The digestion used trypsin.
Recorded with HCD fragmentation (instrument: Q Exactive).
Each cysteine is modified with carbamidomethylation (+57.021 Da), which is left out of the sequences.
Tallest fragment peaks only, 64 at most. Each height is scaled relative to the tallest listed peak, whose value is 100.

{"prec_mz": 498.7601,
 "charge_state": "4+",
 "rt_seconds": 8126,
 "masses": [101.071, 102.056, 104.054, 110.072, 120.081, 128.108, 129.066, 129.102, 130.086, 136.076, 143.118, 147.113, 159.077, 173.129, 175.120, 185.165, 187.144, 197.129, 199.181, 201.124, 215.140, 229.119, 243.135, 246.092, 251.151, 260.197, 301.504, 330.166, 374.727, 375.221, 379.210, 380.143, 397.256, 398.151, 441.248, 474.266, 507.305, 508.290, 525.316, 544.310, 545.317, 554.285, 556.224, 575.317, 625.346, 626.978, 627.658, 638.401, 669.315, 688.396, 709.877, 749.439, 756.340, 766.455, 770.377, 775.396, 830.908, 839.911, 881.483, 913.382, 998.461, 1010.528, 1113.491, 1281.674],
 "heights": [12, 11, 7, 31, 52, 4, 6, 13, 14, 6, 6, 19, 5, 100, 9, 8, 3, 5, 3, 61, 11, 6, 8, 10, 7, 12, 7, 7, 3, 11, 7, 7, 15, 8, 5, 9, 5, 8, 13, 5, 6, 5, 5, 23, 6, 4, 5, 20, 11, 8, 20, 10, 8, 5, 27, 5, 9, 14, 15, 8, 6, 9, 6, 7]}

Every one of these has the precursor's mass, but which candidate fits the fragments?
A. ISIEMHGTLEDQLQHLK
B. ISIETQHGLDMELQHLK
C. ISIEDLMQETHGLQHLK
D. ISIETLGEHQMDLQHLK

Option: A; peptide: ISIEMHGTLEDQLQHLK. Looking at matched b and y ions, we get 15 for A, 9 for B, 9 for C and 9 for D.

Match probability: 99%
Marked peaks: 173.129 a2; 201.124 b2; 110.072 imm H; 638.401 y5; 709.877 y12++; 147.113 y1; 881.483 y7; 397.256 y3; 839.911 y14++; 130.086 y1-NH3; 525.316 y4; 129.102 y1-H2O; 101.071 imm Q; 260.197 y2; 102.056 imm E; 375.221 y6-NH3++; 215.140 int(TL); 669.315 b12-NH3++; 749.439 y6-NH3; 830.908 y14-H2O++; 1010.528 y8; 398.151 int(EMH); 508.290 y4-NH3; 243.135 int(IE); 379.210 int(LQH); 330.166 int(SIE); 251.151 int(HL); 104.054 imm M; 1281.674 y11; 775.396 y13++; 766.455 y6; 197.129 int(TL-H2O); 507.305 y4-H2O; 159.077 int(GT); 441.248 y7++; 626.978 y16+++; 187.144 int(TL-CO)